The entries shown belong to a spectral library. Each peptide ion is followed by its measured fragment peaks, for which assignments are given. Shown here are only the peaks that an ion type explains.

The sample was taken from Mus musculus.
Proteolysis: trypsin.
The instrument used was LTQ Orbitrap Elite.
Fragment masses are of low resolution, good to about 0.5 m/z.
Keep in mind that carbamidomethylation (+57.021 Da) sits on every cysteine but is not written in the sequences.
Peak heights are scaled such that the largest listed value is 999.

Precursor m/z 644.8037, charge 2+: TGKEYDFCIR
- 398.2 : 158 [b4-H2O]
- 416.4 : 563 [b4]
- 448.3 : 116 [y3]
- 566.0 : 999 [y8^2+]
- 579.4 : 197 [b5]
- 594.4 : 230 [y9^2+]
- 595.3 : 850 [y4]
- 596.3 : 230 [y4 13C]
- 694.3 : 401 [b6]
- 695.3 : 147 [b6 13C]
- 710.4 : 423 [y5]
- 711.5 : 222 [y5 13C]
- 873.5 : 987 [y6]
- 874.5 : 348 [y6 13C]
- 1002.5 : 908 [y7]
- 1003.5 : 362 [y7 13C]
Reliability: confident

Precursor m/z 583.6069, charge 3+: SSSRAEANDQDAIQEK
- 404.3 : 124 [y3]
- 459.8 : 149 [b9^2+]
- 517.4 : 145 [y4]
- 524.0 : 251 [b10^2+]
- 531.2 : 156 [y9^2+]
- 566.2 : 558 [y10^2+]
- 572.4 : 999 [b11-H2O^2+]
- 617.0 : 108 [b12^2+]
- 618.2 : 130 [b6]
- 673.8 : 114 [b13^2+]
- 689.4 : 137 [b7]
- 703.4 : 329 [y6]
- 802.2 : 90 [b15^2+]
- 1028.5 : 105 [b10-H2O]
Reliability: confident

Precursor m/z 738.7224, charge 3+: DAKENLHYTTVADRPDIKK
- 378.8 : 40 [y6^2+]
- 388.2 : 44 [y3]
- 671.3 : 57 [b6]
- 677.0 : 207 [y17^3+]
- 700.7 : 430 [y18^3+]
- 704.2 : 999 [y12^2+]
- 721.3 : 145 [b13-NH3^2+ or b13-H2O^2+]
- 729.8 : 104 [b13^2+]
- 772.8 : 82 [y13^2+]
- 807.9 : 50 [b14^2+]
- 914.4 : 441 [b16^2+]
- 950.7 : 116 [y16^2+]
- 970.5 : 47 [b17^2+]
- 971.6 : 76 [b8]
Reliability: confident